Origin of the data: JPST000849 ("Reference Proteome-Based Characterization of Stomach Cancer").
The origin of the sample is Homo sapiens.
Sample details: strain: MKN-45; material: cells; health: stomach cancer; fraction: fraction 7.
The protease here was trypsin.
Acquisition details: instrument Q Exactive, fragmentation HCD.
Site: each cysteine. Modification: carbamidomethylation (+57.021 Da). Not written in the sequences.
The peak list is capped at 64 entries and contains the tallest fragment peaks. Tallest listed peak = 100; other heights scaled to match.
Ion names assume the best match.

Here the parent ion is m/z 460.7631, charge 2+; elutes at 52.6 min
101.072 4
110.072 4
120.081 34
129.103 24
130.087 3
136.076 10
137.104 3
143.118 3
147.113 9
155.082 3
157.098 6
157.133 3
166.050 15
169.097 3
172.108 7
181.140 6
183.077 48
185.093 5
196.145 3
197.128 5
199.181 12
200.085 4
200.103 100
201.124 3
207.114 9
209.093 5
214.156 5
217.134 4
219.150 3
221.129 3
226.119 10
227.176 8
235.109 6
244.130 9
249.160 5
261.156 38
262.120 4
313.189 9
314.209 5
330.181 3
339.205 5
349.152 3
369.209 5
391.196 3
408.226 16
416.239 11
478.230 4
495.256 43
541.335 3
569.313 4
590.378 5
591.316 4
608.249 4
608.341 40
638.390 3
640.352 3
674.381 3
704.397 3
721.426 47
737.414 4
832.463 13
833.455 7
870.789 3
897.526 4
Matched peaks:
101.07  immonium Q
172.11  a2+
183.08  b2-NH3+
200.10  b2+
313.19  y2+
416.24  y6-H2O++
478.23  b4-NH3+
495.26  b4+
591.32  b5-NH3+
608.34  b5+
704.40  y5-NH3+
721.43  y5+
832.46  y6-NH3+
Putative peptide: AQER(+10.01)LQR(+10.01) 0.25; else none of these 0.75